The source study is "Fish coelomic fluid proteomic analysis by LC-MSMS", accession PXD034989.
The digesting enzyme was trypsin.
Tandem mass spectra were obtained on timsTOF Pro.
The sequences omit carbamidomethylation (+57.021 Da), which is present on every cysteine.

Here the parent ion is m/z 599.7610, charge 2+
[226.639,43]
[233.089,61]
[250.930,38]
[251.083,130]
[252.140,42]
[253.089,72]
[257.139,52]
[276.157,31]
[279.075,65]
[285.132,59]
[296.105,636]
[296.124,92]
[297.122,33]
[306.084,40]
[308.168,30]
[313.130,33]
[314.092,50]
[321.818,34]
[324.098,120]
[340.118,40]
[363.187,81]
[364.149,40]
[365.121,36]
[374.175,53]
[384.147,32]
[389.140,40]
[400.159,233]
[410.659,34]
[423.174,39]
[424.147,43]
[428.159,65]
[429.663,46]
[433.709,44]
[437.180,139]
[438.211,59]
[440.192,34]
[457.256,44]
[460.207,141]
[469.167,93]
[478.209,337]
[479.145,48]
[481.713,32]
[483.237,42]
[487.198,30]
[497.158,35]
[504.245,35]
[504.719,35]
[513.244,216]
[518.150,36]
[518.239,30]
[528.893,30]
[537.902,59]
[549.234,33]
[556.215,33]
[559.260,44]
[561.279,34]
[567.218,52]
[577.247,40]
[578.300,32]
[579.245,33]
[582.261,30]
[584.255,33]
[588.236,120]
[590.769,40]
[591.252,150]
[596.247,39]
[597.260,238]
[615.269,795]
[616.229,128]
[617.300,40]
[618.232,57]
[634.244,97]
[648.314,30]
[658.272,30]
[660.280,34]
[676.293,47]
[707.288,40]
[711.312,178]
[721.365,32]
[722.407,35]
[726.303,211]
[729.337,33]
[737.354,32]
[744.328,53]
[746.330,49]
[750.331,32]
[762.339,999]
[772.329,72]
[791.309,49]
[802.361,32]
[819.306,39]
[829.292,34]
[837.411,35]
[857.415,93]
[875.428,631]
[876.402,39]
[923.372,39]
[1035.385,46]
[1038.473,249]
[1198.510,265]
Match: DPEELHDSEK (confidence 95%)
PTMs: none
Molecular formula: C49H75N13O22
Mass error: -6.3 ppm
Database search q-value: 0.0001
Source protein: Protein SCAF11 (EOD39_8361, A0A444U423)
Neutral mass: 1197.507 Da
Interpreted peaks: 276.16 (y2), 363.19 (y3), 460.21 (y4-H2O), 469.17 (internal HDSE), 478.21 (y4), 584.26 (b5), 590.77 (prec-H2O++), 591.25 (prec-NH3++), 597.26 (y5-H2O), 615.27 (y5), 857.42 (y7), 923.37 (b8)